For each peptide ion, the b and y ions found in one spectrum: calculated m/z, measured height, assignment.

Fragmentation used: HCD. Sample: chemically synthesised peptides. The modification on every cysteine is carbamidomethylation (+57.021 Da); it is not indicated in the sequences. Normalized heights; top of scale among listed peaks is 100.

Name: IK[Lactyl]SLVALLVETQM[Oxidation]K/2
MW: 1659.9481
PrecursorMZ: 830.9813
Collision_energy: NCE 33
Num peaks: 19
147.113 7 y1
294.148 20 y2
314.207 100 b2
399.260 2 b7 2+
401.239 91 b3
422.207 10 y3
514.324 17 b4
523.254 46 y4
613.392 4 b5
652.297 40 y5
684.429 9 b6
751.365 46 y6
797.513 8 b7
864.450 42 y7
977.534 34 y8
1048.571 67 y9
1147.639 37 y10
1260.723 14 y11
1347.755 67 y12

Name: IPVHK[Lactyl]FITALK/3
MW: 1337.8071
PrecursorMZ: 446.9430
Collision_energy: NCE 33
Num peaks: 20
147.113 56 y1
166.121 2 y3 2+
211.144 2 b2
260.197 39 y2
324.197 1 b5 2+
331.234 23 y3
397.732 5 b6 2+
432.282 47 y4
446.779 4 y7 2+
515.308 100 y8 2+
545.366 22 y5
564.842 16 y9 2+
613.369 42 y10 2+
647.388 4 b5
692.434 40 y6
794.456 20 b6
892.550 45 y7
1029.609 36 y8
1079.625 5 b9
1128.678 5 y9

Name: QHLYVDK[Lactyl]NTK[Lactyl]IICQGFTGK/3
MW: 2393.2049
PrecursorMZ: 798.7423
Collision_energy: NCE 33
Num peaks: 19
147.113 62 y1
204.134 73 y2
266.125 41 b2
305.182 79 y3
379.209 52 b3
452.250 25 y4
509.272 100 y5
542.272 29 b4
637.330 48 y6
641.341 31 b5
686.349 11 b10 2+
756.367 25 b6
797.361 15 y7
956.484 39 b7
1070.526 22 b8
1171.574 85 b9
1324.693 15 y11
1371.690 17 b10
1484.774 10 b11

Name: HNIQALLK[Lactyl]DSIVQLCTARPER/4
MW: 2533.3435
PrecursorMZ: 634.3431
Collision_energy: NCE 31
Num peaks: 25
175.119 100 y1
247.130 13 b4 2+
252.109 15 b2
282.648 11 b5 2+
365.193 18 b3
401.214 8 y3
448.247 31 y11 3+
493.252 40 b4
495.790 7 b8 2+
564.289 86 b5
628.353 9 y5
653.362 1 b11 2+
677.373 52 b6
681.374 3 y17 3+
702.896 1 b12 2+
772.896 6 y13 2+
790.457 83 b7
823.467 1 b14 2+
872.954 5 y14 2+
903.483 3 b15 2+
954.006 5 b16 2+
990.573 2 b8
1142.128 1 y19 2+
1192.632 3 b10
1305.716 3 b11

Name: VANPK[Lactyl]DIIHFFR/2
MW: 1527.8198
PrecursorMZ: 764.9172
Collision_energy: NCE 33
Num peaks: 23
171.113 21 b2
175.119 17 y1
285.156 12 b3
322.187 11 y2
416.745 1 y6 2+
469.256 18 y3
574.317 9 y8 2+
582.325 1 b5
606.315 36 y4
622.843 100 y9 2+
679.864 12 y10 2+
697.352 3 b6
715.383 3 y11 2+
719.399 27 y5
810.436 3 b7
832.483 24 y6
923.520 4 b8
947.510 60 y7
1060.579 1 b9
1147.626 22 y8
1244.679 72 y9
1358.722 9 y10
1429.759 2 y11

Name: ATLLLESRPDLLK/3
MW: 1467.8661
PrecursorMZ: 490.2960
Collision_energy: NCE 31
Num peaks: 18
147.113 83 y1
173.092 43 b2
187.144 23 y3 2+
260.197 38 y2
286.176 7 b3
371.235 5 y6 2+
373.281 15 y3
414.751 18 y7 2+
479.272 6 y8 2+
535.814 76 y9 2+
585.361 12 y5
592.356 100 y10 2+
648.898 65 y11 2+
699.422 17 y12 2+
828.494 9 y7
957.536 15 y8
1070.620 27 y9
1183.704 4 y10